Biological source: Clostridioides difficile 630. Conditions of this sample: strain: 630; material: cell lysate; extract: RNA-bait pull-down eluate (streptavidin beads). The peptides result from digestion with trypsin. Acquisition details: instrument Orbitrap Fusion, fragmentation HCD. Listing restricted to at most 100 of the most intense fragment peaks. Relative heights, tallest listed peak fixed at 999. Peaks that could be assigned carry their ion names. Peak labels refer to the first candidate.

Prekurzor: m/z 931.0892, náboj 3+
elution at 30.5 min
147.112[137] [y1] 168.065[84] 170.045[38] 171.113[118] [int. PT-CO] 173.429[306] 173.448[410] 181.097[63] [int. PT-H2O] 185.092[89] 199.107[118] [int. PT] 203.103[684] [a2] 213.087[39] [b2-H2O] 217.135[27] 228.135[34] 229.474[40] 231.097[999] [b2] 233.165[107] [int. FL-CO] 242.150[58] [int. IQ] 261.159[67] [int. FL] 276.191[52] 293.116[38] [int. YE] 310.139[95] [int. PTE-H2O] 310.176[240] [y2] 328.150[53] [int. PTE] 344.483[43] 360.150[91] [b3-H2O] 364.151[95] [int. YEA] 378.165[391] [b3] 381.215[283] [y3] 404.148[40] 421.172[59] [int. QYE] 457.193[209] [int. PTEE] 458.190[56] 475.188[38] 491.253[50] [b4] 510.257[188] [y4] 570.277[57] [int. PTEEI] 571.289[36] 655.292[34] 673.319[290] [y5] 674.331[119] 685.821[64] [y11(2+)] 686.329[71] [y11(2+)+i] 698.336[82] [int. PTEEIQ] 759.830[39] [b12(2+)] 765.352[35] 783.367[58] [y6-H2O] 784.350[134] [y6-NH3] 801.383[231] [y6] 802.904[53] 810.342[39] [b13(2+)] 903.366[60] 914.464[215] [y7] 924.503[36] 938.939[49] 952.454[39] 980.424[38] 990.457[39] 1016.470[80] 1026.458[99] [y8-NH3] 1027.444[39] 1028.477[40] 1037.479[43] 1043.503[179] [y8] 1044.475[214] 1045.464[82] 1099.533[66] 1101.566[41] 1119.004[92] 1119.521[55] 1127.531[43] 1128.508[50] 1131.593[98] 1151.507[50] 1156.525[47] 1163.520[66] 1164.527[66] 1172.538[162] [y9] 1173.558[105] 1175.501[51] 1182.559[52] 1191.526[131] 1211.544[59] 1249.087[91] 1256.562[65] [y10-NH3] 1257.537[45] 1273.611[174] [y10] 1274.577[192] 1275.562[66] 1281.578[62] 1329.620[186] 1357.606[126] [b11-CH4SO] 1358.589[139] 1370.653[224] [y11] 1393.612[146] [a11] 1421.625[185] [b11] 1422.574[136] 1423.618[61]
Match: TEFLYM[+15.9949]DRDSFPTEEIQYEAYK
Est. probability: 99%
Other contenders: n/a
PTMs: oxidation on M6
Precursor mass error: +3.1 ppm
Bond coverage: 14 of 21
Species: Clostridioides difficile
Precursor neutral mass: 2790.246 Da
Order not shown by the fragments: T1-E2, Y5-F11